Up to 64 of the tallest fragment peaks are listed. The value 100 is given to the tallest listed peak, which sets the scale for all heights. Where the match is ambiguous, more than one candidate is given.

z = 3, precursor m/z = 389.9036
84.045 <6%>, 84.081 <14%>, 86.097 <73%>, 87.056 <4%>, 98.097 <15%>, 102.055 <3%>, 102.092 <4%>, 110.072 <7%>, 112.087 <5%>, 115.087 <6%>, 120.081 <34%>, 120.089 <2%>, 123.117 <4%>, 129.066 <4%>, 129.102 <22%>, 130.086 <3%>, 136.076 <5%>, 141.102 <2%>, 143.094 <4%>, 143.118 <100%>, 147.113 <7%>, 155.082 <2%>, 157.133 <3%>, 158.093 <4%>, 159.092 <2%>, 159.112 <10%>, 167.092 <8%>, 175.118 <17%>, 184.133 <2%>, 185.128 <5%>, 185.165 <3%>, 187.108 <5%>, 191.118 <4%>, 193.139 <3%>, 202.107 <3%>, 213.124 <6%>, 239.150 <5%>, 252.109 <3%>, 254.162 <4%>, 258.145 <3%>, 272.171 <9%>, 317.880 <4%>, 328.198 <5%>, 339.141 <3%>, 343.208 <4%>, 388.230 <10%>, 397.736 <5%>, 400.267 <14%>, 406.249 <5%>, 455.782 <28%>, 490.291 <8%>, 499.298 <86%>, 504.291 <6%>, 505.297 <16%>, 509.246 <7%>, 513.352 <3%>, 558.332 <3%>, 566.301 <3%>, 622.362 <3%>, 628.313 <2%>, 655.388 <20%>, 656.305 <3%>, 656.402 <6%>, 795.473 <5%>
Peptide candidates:
1. [Carbamidomethyl]-LSVRPGIGGVR 0.80
Peak labels:
y1	175.118
y4	388.230
y6	558.332
y7	655.388
y7^2+	328.198
y8^2+	406.249
y9^2+	455.782
y10^2+	499.298
b2	258.145
y1-17	158.093
y8-17^2+	397.736
y10-18^2+	490.291
a1	143.118
int. PG	155.082
int. SV-28	159.112
int. SV	187.108
int. RP	254.162
int. SVR	343.208
L/I immonium	86.097
R-17 immonium	112.087

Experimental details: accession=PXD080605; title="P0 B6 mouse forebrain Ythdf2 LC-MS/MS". The biological material was derived from Mus musculus. The study identifies proteins that interact with the m6A reader Ythdf2 in newborn (P0) mouse forebrain, and asks how m6A loss changes these interactions. Forebrain lysates from Mettl14 Nestin-Cre conditional knockout and wild-type mice were immunoprecipitated with an anti-Ythdf2 antibody or with control IgG, and the bound proteins were analysed by LC-MS/MS. Sample conditions: strain: C57BL/6; material: forebrain; time: postnatal day 0; genotype: wild type; treatment: Ythdf2 antibody pull-down; extract: co-immunoprecipitation, in-gel digest. Digestion: trypsin. The measurements used Q Exactive Plus as the mass spectrometer and HCD for fragmentation.